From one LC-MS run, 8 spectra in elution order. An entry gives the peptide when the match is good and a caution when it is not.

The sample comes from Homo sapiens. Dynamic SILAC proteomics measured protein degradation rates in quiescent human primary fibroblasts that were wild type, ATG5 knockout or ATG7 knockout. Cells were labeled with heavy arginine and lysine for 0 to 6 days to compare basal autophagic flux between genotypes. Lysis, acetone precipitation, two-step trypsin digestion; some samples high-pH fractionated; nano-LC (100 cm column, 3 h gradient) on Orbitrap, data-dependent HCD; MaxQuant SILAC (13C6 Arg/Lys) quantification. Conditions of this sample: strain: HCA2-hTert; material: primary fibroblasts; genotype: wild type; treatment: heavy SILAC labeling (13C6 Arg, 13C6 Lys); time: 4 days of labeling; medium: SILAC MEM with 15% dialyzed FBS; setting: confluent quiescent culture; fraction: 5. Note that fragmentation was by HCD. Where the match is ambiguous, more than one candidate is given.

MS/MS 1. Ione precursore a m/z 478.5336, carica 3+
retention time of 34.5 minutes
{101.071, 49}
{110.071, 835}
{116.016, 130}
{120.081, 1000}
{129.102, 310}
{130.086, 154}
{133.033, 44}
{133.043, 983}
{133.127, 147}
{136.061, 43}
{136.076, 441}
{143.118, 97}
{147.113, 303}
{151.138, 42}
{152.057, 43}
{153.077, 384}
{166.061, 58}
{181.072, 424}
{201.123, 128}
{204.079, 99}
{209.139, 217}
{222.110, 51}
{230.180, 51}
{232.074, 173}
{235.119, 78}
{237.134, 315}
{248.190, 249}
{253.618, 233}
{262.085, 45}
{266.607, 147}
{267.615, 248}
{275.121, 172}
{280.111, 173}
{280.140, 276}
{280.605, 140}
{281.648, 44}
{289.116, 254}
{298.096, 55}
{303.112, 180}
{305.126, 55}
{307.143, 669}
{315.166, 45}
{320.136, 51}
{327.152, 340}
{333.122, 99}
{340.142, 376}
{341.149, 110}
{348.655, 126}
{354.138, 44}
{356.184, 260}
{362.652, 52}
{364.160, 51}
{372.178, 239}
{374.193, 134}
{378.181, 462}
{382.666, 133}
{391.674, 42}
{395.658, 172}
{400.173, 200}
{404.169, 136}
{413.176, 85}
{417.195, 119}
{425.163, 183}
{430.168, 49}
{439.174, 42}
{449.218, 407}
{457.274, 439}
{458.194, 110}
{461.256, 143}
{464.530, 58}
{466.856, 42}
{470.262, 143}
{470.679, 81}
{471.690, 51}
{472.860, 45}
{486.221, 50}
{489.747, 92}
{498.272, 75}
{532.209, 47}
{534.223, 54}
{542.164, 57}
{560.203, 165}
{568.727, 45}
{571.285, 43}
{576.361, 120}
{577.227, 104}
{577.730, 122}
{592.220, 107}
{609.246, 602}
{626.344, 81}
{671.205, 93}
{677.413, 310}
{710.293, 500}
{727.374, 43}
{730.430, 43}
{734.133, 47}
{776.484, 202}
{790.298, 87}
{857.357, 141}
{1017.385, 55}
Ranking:
1. [Carbamyl]-HVHC[Carbamidomethyl]FTC[Carbamidomethyl]AAC[Carbamidomethyl]K	confident, 99%
Fragment annotation:
110.07 → Imm-H
120.08 → Imm-F
129.10 → y(1)-H2O
130.09 → y(1)-NH3
133.04 → Imm-C(cam)
147.11 → y(1)
153.08 → a(1)
181.07 → b(1)
204.08 → C[Carbamidomethyl]A-CO internal
209.14 → VH-CO internal
232.07 → C[Carbamidomethyl]A internal
237.13 → VH internal
262.09 → TC[Carbamidomethyl] internal
280.11 → b(4)-H2O²⁺
280.14 → b(2)
289.12 → b(4)²⁺
298.10 → HC[Carbamidomethyl] internal
303.11 → C[Carbamidomethyl]AA internal
305.13 → y(5)²⁺
307.14 → y(2)
333.12 → TC[Carbamidomethyl]A internal
362.65 → b(5)²⁺
378.18 → y(3)
404.17 → b(6)-H2O²⁺
413.18 → b(6)²⁺
417.20 → b(3)
449.22 → y(4)
472.86 → prec-NH3³⁺
568.73 → y(9)-H2O²⁺
577.23 → b(4)
577.73 → y(9)²⁺
592.22 → y(5)-NH3
609.25 → y(5)
710.29 → y(6)
857.36 → y(7)
1017.39 → y(8)

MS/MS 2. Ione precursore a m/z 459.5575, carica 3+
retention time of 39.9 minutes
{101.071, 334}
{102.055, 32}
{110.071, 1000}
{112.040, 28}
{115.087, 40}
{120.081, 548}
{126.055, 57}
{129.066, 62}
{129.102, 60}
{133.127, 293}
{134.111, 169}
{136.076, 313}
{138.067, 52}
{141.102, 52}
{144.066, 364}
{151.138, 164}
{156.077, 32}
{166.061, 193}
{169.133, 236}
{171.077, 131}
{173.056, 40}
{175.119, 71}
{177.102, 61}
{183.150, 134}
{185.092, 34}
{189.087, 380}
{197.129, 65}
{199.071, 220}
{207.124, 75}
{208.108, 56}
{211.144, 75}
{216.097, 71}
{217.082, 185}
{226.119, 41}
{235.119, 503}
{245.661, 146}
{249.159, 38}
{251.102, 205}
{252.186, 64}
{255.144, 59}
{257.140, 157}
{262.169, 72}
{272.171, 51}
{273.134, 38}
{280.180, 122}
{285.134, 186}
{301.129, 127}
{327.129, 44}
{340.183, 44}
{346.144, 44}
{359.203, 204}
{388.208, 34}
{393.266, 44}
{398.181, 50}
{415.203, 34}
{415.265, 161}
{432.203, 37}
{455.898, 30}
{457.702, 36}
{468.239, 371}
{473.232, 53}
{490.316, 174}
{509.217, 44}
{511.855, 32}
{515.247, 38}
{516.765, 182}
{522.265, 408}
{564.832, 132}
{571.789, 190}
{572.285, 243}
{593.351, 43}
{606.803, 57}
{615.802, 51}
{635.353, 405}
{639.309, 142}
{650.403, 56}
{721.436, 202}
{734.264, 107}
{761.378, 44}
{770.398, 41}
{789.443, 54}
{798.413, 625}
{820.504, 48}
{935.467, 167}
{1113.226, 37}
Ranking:
1. DTQPHYIYSPR	confident, 99%
Fragment annotation:
101.07 → Imm-Q
110.07 → Imm-H
136.08 → Imm-Y
175.12 → y(1)
185.09 → SP internal
189.09 → a(2)
199.07 → b(2)-H2O
207.12 → PH-CO internal
217.08 → b(2)
226.12 → QP internal
235.12 → PH internal
251.10 → YS internal
255.14 → y(2)-NH3
272.17 → y(2)
273.13 → HY-CO internal
301.13 → HY internal
327.13 → b(3)-H2O
359.20 → y(3)
398.18 → PHY internal
468.24 → y(7)²⁺
516.77 → y(8)²⁺
522.27 → y(4)
571.79 → y(9)-H2O²⁺
572.29 → y(9)-NH3²⁺
635.35 → y(5)
798.41 → y(6)
935.47 → y(7)

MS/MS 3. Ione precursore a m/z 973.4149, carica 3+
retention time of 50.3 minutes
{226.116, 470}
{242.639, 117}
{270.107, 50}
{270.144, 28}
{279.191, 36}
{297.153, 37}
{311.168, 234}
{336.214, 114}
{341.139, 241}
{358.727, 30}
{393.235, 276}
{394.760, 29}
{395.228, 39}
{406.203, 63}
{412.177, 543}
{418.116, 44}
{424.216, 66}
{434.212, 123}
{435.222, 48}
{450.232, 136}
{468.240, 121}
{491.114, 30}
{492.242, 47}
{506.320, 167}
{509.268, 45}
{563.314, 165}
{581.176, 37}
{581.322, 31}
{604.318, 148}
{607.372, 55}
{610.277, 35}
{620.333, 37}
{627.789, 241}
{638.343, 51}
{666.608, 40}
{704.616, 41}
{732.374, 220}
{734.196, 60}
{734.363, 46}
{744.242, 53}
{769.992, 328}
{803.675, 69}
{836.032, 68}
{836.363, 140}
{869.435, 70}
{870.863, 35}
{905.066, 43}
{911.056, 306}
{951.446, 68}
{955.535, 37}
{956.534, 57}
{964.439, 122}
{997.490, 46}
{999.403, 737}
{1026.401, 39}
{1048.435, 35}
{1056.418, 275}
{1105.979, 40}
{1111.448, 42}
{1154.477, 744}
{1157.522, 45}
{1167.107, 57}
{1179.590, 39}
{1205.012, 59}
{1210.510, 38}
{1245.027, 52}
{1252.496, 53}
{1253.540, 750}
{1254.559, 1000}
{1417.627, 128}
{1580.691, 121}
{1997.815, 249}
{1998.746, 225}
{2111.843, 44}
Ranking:
1. ADPGAPTPVNPC[Carbamidomethyl]C[Carbamidomethyl]YYPC[Carbamidomethyl]QHQGIC[Carbamidomethyl]VR at M+1	probable, 90%
Fragment annotation:
226.12 → PGA internal
270.11 → DPG internal
270.14 → APT internal
311.17 → PVN internal
341.14 → b(4)
395.23 → PTPV internal
412.18 → b(5)
418.12 → PC[Carbamidomethyl]C[Carbamidomethyl] internal
424.22 → PGAPT internal
434.21 → y(3)
435.22 → y(7)²⁺
509.27 → PTPVN internal
581.18 → PC[Carbamidomethyl]C[Carbamidomethyl]Y internal
604.32 → y(5)
610.28 → b(7)
627.79 → y(10)²⁺
732.37 → y(6)
744.24 → PC[Carbamidomethyl]C[Carbamidomethyl]YY internal
869.44 → y(7)
870.86 → y(13)²⁺
911.06 → y(23)³⁺
997.49 → y(8)
999.40 → y(15)²⁺
1056.42 → y(16)²⁺
1105.98 → y(17)²⁺
1154.48 → y(18)²⁺
1157.52 → y(9)
1205.01 → y(19)²⁺
1245.03 → y(20)-NH3²⁺
1253.54 → y(20)²⁺
1254.56 → y(10)
1417.63 → y(11)
1580.69 → y(12)
1997.82 → y(15)
2111.84 → y(16)

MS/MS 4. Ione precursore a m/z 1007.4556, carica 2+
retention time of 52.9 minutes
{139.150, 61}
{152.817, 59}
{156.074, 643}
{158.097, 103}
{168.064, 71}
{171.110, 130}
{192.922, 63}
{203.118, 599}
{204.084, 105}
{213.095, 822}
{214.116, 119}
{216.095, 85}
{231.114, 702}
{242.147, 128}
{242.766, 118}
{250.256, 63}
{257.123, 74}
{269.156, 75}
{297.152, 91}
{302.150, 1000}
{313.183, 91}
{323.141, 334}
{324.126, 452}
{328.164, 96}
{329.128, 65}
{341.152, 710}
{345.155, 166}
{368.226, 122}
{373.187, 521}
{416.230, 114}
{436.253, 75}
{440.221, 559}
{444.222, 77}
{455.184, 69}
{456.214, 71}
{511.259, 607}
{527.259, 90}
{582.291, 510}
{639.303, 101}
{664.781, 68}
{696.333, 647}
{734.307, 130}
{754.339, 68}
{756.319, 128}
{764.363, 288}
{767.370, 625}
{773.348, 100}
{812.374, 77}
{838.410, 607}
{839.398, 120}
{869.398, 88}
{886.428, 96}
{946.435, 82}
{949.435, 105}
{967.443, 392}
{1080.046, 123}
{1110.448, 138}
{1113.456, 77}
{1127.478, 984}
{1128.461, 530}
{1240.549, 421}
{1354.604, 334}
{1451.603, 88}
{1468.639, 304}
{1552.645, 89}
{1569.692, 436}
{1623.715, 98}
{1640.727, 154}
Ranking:
1. MVAAATNNLC[Carbamidomethyl]EAANAAVQGH at M+1	probable, 90%
Fragment annotation:
156.07 → y(1)
171.11 → VA internal
203.12 → a(2)
213.10 → y(2)
214.12 → AAA internal
216.10 → TN internal
231.11 → b(2)
242.15 → VAA internal
257.12 → AAN internal
302.15 → b(3)
313.18 → VAAA internal
323.14 → y(3)-H2O
324.13 → y(3)-NH3
341.15 → y(3)
373.19 → b(4)
416.23 → a(5)
440.22 → y(4)
444.22 → b(5)
511.26 → y(5)
527.26 → b(6)-H2O
582.29 → y(6)
696.33 → y(7)
756.32 → b(8)-NH3
767.37 → y(8)
773.35 → b(8)
838.41 → y(9)
869.40 → b(9)-NH3
886.43 → b(9)
949.44 → y(10)-H2O
967.44 → y(10)
1110.45 → y(11)-NH3
1127.48 → y(11)
1240.55 → y(12)
1354.60 → y(13)
1451.60 → y(14)-NH3
1468.64 → y(14)
1552.65 → y(15)-NH3
1569.69 → y(15)
1623.72 → y(16)-NH3
1640.73 → y(16)

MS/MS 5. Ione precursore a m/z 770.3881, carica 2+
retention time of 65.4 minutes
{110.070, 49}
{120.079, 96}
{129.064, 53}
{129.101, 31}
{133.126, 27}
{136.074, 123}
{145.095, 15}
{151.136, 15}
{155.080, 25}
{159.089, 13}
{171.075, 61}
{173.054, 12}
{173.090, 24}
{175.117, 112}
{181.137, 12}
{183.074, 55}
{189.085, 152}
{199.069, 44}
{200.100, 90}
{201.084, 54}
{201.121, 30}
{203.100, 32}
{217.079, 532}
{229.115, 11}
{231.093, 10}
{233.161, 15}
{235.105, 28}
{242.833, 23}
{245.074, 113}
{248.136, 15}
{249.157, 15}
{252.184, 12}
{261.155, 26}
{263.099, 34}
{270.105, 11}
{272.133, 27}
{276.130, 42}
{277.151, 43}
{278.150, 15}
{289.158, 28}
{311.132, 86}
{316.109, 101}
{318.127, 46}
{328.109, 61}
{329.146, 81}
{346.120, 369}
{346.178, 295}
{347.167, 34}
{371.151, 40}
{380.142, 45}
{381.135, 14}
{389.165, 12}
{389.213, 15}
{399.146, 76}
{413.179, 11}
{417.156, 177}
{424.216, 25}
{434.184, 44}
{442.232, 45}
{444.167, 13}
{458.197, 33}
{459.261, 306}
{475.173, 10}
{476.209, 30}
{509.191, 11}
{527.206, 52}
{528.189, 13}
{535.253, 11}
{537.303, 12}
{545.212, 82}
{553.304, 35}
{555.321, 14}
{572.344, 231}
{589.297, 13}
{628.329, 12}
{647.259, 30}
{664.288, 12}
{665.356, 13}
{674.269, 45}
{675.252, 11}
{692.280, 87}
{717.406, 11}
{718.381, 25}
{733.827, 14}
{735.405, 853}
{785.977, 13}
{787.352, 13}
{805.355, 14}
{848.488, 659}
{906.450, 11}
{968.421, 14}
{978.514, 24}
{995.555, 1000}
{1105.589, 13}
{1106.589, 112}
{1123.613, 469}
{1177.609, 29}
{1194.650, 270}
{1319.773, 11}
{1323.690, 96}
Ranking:
1. TDEAQFIYILGNR	confident, 99%
Fragment annotation:
120.08 → Imm-F
136.07 → Imm-Y
173.09 → EA-CO internal
175.12 → y(1)
183.07 → EA-H2O internal
189.09 → a(2)
199.07 → b(2)-H2O
200.10 → AQ internal
201.08 → EA internal
217.08 → b(2)
233.16 → FI-CO internal
245.07 → DE internal
248.14 → QF-CO internal
249.16 → IY-CO internal
261.16 → FI internal
272.13 → y(2)-NH3
276.13 → QF internal
277.15 → IY internal
289.16 → y(2)
316.11 → DEA internal
318.13 → a(3)
328.11 → b(3)-H2O
346.12 → b(3)
346.18 → y(3)
347.17 → AQF internal
389.21 → QFI internal
399.15 → b(4)-H2O
417.16 → b(4)
424.22 → FIY internal
442.23 → y(4)-NH3
444.17 → DEAQ internal
459.26 → y(4)
476.21 → EAQF internal
527.21 → b(5)-H2O
528.19 → b(5)-NH3
537.30 → FIYI internal
545.21 → b(5)
555.32 → y(5)-NH3
572.34 → y(5)
664.29 → a(6)
674.27 → b(6)-H2O
675.25 → b(6)-NH3
692.28 → b(6)
718.38 → y(6)-NH3
735.41 → y(6)
787.35 → b(7)-H2O
805.36 → b(7)
848.49 → y(7)
968.42 → b(8)
995.56 → y(8)
1106.59 → y(9)-NH3
1123.61 → y(9)
1194.65 → y(10)
1323.69 → y(11)

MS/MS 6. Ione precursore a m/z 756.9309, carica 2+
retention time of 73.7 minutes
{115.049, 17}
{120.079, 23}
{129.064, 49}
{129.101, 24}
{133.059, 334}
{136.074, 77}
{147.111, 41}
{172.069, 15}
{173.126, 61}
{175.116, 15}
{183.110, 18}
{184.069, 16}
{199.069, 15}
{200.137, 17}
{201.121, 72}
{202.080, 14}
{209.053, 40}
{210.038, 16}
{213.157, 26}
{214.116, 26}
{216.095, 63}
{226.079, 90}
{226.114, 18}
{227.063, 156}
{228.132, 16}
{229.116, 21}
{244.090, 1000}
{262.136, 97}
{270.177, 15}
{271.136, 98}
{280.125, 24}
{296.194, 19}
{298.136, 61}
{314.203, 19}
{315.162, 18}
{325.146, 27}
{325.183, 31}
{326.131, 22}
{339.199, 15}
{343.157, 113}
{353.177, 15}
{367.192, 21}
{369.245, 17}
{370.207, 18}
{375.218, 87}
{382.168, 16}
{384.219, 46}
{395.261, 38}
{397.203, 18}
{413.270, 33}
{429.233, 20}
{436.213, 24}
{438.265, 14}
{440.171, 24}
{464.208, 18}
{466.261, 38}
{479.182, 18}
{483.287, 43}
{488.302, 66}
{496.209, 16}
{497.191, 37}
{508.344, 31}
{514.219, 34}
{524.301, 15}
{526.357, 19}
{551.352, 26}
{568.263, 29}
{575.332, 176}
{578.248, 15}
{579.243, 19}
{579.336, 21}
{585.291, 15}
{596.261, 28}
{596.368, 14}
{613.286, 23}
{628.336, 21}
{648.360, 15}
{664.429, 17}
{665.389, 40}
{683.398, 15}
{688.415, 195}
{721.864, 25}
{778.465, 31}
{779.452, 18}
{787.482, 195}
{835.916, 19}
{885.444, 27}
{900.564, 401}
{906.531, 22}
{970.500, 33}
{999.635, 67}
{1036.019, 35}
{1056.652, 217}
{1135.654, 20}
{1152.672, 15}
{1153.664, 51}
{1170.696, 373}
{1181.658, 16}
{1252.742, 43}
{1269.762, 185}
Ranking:
1. DQVNGVLVLSLLDK	confident, 99%
Fragment annotation:
129.10 → y(1)-H2O
147.11 → y(1)
172.07 → NG internal
173.13 → LS-CO internal
183.11 → LS-H2O internal
200.14 → QV-CO internal
201.12 → LS internal
213.16 → VL internal
214.12 → VN internal
216.10 → a(2)
226.08 → b(2)-H2O
227.06 → b(2)-NH3
228.13 → QV internal
229.12 → LD internal
244.09 → b(2)
262.14 → y(2)
270.18 → GVL internal
271.14 → VNG internal
296.19 → LSL-H2O internal
314.20 → LSL internal
315.16 → a(3)
325.15 → b(3)-H2O
326.13 → b(3)-NH3
343.16 → b(3)
369.25 → GVLV internal
375.22 → y(3)
384.22 → NGVL internal
413.27 → LVLS internal
440.17 → b(4)-NH3
488.30 → y(4)
496.21 → b(5)-H2O
497.19 → b(5)-NH3
514.22 → b(5)
575.33 → y(5)
585.29 → a(6)
596.26 → b(6)-NH3
613.29 → b(6)
688.42 → y(6)
787.48 → y(7)
900.56 → y(8)
999.64 → y(9)
1056.65 → y(10)
1153.66 → y(11)-NH3
1170.70 → y(11)
1252.74 → y(12)-NH3
1269.76 → y(12)

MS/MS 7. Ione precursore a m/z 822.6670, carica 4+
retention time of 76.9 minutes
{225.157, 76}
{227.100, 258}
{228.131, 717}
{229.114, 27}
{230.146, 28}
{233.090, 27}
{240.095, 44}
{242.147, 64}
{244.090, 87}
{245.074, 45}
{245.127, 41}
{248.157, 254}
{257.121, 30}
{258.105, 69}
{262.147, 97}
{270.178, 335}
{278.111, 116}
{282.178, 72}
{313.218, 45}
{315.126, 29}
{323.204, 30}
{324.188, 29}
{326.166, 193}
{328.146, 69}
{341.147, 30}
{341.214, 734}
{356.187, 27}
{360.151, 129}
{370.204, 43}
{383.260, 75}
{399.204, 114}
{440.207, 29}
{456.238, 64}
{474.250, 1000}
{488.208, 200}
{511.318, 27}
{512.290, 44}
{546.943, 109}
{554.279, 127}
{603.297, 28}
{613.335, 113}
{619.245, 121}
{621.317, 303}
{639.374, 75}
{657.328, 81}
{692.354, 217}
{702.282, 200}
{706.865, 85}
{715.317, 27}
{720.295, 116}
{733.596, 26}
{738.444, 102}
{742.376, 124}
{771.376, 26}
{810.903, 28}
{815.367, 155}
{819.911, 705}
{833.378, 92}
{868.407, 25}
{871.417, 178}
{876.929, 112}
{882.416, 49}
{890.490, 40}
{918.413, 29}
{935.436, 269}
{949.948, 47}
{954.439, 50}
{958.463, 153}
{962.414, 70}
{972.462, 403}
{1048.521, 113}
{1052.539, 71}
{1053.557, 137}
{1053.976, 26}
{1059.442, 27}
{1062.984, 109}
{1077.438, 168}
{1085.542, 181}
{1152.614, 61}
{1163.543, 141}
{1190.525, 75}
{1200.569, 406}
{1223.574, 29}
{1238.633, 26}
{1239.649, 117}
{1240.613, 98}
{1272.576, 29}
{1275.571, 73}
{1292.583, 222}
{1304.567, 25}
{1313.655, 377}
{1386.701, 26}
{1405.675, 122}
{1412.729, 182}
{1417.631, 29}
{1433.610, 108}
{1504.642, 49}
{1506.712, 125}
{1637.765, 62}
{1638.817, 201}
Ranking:
1. GLVIQQVFDNGSIYNPEVLDITEETLHSR at M+1	likely, 70%
2. GLVIQQVFDN[Deamidated]GSIYNPEVLDITEETLHSR	unlikely, 20%
The extra dalton could be deamidation or an isotope peak.
Fragment annotation (best match):
262.15 → y(2)
270.18 → b(3)
326.17 → PEV internal
341.21 → VIQ internal
356.19 → QQV internal
370.20 → IQQ internal
383.26 → b(4)
399.20 → y(3)
440.21 → NPEV internal
511.32 → b(5)
512.29 → y(4)
546.94 → y(14)³⁺
554.28 → PEVLD internal
613.34 → y(5)
639.37 → b(6)
657.33 → y(11)²⁺
706.87 → y(12)²⁺
738.44 → b(7)
742.38 → y(6)
810.90 → y(14)-H2O²⁺
819.91 → y(14)²⁺
871.42 → y(7)
876.93 → y(15)²⁺
949.95 → y(16)-NH3²⁺
958.46 → y(16)²⁺
972.46 → y(8)
1085.54 → y(9)
1200.57 → y(10)
1240.61 → b(12)-H2O
1313.66 → y(11)
1412.73 → y(12)
1638.82 → y(14)

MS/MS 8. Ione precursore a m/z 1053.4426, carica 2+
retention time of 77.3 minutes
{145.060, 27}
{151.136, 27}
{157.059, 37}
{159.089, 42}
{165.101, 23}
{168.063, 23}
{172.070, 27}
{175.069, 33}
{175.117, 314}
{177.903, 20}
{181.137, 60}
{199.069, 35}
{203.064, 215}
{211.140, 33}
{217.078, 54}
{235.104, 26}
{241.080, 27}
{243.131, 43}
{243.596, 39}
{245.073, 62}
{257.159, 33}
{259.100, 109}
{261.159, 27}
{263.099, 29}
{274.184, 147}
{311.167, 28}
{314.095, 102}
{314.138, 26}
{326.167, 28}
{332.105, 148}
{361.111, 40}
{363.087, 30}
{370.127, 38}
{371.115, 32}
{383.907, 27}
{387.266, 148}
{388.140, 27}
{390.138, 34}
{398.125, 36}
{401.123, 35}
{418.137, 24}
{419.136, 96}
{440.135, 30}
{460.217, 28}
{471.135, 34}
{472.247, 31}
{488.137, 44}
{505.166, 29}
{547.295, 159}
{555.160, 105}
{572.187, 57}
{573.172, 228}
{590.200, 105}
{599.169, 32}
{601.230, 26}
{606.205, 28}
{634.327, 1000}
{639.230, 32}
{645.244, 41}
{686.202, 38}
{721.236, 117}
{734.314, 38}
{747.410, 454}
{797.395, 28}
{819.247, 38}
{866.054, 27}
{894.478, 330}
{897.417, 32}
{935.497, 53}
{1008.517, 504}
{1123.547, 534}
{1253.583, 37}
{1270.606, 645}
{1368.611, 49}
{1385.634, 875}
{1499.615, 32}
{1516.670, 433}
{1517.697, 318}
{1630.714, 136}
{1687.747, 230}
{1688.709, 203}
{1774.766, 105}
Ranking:
1. SDESGNMDFDNFISC[Carbamidomethyl]LVR	confident, 99%
Fragment annotation:
145.06 → SG internal
172.07 → GN internal
175.07 → a(2)
175.12 → y(1)
199.07 → ES-H2O internal
203.06 → b(2)
217.08 → ES internal
235.10 → DF-CO internal
245.07 → DE internal
257.16 → y(2)-NH3
259.10 → SGN internal
263.10 → DF internal
274.18 → y(2)
314.10 → b(3)-H2O
332.11 → b(3)
361.11 → NMD internal
387.27 → y(3)
388.14 → ESGN internal
390.14 → SGNM internal
401.12 → b(4)-H2O
418.14 → GNMD internal
419.14 → b(4)
460.22 → SC[Carbamidomethyl]LV internal
547.30 → y(4)
572.19 → b(6)-H2O
573.17 → b(6)-NH3
590.20 → b(6)
634.33 → y(5)
721.24 → b(7)
747.41 → y(6)
894.48 → y(7)
1008.52 → y(8)
1123.55 → y(9)
1253.58 → y(10)-NH3
1270.61 → y(10)
1368.61 → y(11)-NH3
1385.63 → y(11)
1516.67 → y(12)
1630.71 → y(13)
1687.75 → y(14)
1774.77 → y(15)